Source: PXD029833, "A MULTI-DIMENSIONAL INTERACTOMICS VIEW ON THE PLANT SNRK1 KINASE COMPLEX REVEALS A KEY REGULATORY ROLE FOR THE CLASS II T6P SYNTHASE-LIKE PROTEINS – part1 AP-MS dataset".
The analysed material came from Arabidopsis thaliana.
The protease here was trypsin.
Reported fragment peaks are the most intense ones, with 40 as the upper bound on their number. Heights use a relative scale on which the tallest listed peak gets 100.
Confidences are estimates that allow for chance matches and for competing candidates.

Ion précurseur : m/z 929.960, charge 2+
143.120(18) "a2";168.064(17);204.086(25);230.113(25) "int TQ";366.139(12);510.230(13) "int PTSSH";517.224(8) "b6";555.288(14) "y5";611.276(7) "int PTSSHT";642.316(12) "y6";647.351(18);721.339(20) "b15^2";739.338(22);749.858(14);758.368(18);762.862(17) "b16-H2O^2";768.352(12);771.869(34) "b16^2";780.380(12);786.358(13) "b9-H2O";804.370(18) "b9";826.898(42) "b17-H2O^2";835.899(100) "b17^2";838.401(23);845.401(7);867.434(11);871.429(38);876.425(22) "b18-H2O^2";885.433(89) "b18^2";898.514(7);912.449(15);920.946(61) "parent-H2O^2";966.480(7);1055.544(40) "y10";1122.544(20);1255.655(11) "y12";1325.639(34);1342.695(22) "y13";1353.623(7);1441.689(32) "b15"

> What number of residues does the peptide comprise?
Residues: 19.

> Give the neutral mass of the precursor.
A neutral mass of 1857.905 Da follows from (m/z − 1.00728) × 2.

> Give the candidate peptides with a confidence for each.
- GLGDSSSSLKPTSSHTQVA, probability 99%